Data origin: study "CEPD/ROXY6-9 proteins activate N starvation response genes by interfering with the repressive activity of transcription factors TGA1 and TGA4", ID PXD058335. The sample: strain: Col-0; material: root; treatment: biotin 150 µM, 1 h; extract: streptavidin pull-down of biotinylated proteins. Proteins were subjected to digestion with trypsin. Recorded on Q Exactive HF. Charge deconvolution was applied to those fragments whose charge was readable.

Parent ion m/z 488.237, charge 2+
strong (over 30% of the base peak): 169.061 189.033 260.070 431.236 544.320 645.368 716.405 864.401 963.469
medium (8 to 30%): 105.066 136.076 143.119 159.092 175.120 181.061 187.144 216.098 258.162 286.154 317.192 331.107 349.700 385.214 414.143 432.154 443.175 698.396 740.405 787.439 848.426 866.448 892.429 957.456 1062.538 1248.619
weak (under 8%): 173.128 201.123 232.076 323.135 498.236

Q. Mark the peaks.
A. y(6) (645.368) | b(2) (260.070) | y(5) (544.320) | y(4) (431.236) | y(7) (716.405) | b(1) (189.033) | b(3) (331.107) | y(1) (175.120) | y(7)-H2O (698.396) | b(4)-H2O (414.143) | y(3) (317.192) | y(7)-H2O 2+ (349.700) | b(4) (432.154) | y(8) (787.439) | a(2) (232.076)

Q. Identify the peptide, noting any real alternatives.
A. (+27.99)-C(+57.02)AATLNAAR
Match probability: 90%
Competing matches: none